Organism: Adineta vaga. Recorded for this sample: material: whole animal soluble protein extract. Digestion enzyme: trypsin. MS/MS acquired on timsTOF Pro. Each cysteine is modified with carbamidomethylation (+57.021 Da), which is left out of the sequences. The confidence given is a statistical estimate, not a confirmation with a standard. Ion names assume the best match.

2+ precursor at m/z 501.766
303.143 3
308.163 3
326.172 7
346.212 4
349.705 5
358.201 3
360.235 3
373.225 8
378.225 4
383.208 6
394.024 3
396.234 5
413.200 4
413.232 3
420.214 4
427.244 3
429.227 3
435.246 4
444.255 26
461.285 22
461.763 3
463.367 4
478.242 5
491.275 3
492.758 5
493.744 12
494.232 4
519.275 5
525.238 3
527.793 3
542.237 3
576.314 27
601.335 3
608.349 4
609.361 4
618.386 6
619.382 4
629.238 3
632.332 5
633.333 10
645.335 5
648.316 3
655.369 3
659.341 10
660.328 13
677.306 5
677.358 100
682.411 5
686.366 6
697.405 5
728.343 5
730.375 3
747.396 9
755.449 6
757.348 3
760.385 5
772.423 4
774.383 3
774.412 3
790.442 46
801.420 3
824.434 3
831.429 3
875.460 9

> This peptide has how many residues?
The peptide is 9 residues long.

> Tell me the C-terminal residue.
Arginine (R)

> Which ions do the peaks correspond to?
* 308.163 = b3-H2O
* 326.172 = b3
* 360.235 = y3
* 435.246 = y8-H2O++
* 444.255 = y8++
* 461.285 = y4
* 492.758 = precursor-H2O++
* 542.237 = b5
* 576.314 = y5
* 659.341 = y6-H2O
* 660.328 = y6-NH3
* 677.358 = y6
* 772.423 = y7-H2O
* 790.442 = y7

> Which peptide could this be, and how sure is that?
DPITDTGKR
Certainty: 0.99

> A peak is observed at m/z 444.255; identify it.
The peak at m/z 444.255 is y8++: the last 8 residues (PITDTGKR), charge 2+.

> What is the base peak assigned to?
The peak at m/z 677.358 is assigned to y6, which represents the last 6 residues (TDTGKR), charge 1+.

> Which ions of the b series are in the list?
b3 and b5.

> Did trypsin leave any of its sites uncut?
1 missed, following K8.